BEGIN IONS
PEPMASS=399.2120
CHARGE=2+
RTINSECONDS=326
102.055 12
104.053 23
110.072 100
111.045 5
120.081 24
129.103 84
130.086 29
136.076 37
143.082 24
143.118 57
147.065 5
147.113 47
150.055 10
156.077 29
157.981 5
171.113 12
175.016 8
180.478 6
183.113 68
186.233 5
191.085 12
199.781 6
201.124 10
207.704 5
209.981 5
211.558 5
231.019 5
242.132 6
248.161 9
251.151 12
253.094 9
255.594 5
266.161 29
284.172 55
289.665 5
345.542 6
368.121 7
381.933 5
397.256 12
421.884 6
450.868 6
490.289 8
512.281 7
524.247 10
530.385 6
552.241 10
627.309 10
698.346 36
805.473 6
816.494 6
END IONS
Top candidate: VADDLHK, 0.99
Molecular formula: C34H56N10O12; Precursor error: +1.9 ppm; Cleavages seen: 6 of 6; Precursor neutral mass: 796.409 Da; Order not shown by the fragments: none
Fragment annotation: Imm-H = 110.072 | y1-H2O = 129.103 | y1-NH3 = 130.086 | a2 = 143.118 | y1 = 147.113 | b2 = 171.113 | internal LH = 251.151 | y2-H2O = 266.161 | y2 = 284.172 | y3 = 397.256 | y4 = 512.281 | y5 = 627.309 | y6 = 698.346

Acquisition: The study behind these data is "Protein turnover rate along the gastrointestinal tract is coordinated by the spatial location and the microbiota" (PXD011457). Sample organism: Mus musculus. Recorded for this sample: fraction: SAX fraction pH 3. Digestion was done with trypsin. Tandem mass spectra were obtained by HCD.